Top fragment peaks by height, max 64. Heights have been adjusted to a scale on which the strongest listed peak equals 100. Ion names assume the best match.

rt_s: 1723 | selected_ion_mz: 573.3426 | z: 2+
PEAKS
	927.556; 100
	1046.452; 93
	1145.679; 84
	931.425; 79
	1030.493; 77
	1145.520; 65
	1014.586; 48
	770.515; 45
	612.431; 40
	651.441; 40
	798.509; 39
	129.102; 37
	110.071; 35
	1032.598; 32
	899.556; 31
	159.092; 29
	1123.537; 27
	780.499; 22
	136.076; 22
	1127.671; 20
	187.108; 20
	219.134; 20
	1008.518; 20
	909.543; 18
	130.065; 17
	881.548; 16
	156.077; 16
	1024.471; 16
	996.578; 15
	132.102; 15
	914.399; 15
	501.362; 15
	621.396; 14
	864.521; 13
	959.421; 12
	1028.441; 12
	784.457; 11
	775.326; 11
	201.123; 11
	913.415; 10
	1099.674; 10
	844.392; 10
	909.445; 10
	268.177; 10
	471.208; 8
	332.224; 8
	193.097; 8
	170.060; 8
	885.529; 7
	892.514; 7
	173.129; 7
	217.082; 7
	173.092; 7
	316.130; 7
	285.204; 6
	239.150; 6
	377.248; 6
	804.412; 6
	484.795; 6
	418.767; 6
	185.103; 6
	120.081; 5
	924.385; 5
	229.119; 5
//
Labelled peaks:
y1	132.102
y2	219.134
b2	285.204
b5	612.431
b6	798.509
b7	927.556
b8	1014.586
y2-H2O	201.123
b2-NH3	268.177
b6-H2O	780.499
b7-H2O	909.543
b8-H2O	996.578
a6	770.515
a7	899.556
prec	1145.679
immonium W	159.092
Interpretation: KRKAKWESL
Reliability: 99%
Modified residues: none; Molecular formula: C52H88N16O13; Monoisotopic mass: 1144.6717 Da; Intensity explained: 37%; Bond coverage: 5 of 8; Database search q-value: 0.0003; Source protein: Endoribonuclease Dicer (DICER1, Q9UPY3); Position in protein: 1019-1027; Residues the ladder does not order: K1-R2, K3-K5

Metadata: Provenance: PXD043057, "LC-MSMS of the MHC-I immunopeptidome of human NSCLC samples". This one is from Homo sapiens. Recorded for this sample: material: lung tumor tissue; clinical group: non-small cell lung carcinoma; extract: MHC class I immunoprecipitation (W6/32), eluted peptides. Enzyme field: none; sample not digested. The spectra were recorded on orbitrap.